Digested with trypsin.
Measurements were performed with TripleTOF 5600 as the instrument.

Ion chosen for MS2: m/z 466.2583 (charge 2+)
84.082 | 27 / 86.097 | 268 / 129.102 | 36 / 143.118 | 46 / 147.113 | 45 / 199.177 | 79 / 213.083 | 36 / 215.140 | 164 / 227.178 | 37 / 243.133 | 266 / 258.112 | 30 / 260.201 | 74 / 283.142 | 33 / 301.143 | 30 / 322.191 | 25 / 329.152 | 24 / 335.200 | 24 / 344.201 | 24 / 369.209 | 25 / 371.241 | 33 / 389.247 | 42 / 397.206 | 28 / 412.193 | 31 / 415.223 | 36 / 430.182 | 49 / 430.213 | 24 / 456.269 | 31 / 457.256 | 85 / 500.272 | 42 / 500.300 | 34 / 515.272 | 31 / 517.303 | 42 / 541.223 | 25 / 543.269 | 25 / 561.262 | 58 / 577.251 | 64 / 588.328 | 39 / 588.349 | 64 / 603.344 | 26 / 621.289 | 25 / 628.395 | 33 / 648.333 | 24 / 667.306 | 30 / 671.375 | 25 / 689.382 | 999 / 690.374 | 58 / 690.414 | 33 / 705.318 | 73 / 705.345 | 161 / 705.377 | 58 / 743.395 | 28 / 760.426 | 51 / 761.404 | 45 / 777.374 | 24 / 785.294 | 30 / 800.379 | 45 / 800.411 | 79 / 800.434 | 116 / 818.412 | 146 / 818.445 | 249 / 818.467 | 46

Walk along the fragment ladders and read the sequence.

The precursor m/z of 466.2583 at charge 2+ translates to a neutral mass of 930.502 Da.

The y-ion series, read from the C-terminus, with a start of 19.018 (water plus a proton):
y1 147.113: +128.095 = K
y2 260.201: +113.088 = L/I
y3 389.247: +129.046 = E
y4 517.303: +128.056 = Q
y5 588.328: +71.025 = A
y6 689.382: +101.054 = T
y7 818.412: +129.030 = E
Whole peptide (MH+) minus the last y ion: 113.10 = L/I

Start at 1.007 (a proton) and follow the b series from the N-terminus:
b2 243.133: +242.126 = possibly E + L/I, or K + N (order not shown)
b4 415.223: +172.090 = possibly A + T (order not shown)
b5 543.269: +128.046 = Q
Gap from the last b ion to MH+ - H2O: 370.23 = a gap, left open

This spectrum was matched to IETAQELK, which has a computed mass of 930.502 Da. The ladders do not distinguish L from I.

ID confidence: confident
What each peak is:
  84.082 imm. K-NH3
  86.097 imm. L/I
  129.102 y1-H2O
  147.113 y1
  215.140 a2
  243.133 b2
  260.201 y2
  389.247 y3
  397.206 b4-H2O
  415.223 b4
  457.256 p-H2O++
  500.272 y4-NH3
  517.303 y4
  543.269 b5
  588.328 y5
  671.375 y6-H2O
  689.382 y6
  800.411 y7-H2O
  818.412 y7